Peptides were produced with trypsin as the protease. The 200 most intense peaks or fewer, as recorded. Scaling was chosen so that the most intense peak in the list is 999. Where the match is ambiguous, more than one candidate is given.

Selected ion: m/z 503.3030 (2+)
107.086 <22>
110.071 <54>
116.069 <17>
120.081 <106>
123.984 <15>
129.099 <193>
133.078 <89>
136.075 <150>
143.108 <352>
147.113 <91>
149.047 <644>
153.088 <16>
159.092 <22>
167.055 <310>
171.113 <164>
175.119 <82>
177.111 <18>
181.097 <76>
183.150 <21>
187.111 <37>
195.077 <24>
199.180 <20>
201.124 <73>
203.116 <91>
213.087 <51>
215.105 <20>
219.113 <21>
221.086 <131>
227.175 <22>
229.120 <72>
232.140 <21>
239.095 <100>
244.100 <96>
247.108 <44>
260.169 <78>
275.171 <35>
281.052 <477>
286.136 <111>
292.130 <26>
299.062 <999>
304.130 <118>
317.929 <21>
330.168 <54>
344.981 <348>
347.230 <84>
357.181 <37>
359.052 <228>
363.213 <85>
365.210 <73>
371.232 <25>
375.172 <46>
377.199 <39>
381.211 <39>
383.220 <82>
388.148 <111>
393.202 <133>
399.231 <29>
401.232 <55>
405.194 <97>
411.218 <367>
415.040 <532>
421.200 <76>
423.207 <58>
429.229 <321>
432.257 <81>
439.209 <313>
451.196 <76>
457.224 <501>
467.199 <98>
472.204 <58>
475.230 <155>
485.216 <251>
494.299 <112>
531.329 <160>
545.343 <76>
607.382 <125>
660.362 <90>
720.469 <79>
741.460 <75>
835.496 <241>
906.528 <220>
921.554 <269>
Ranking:
1) VADILFSLK - 90%
Error: +0.8 ppm | Share of listed intensity explained: 11% | Bond coverage: 7 of 8 | Precursor neutral mass: 1004.591 Da
Assignments:
- 120.08: Imm-F
- 147.11: y1
- 171.11: b2
- 347.23: y3
- 381.21: b4-18
- 494.30: y4
- 607.38: y5
- 720.47: y6
- 835.50: y7
- 906.53: y8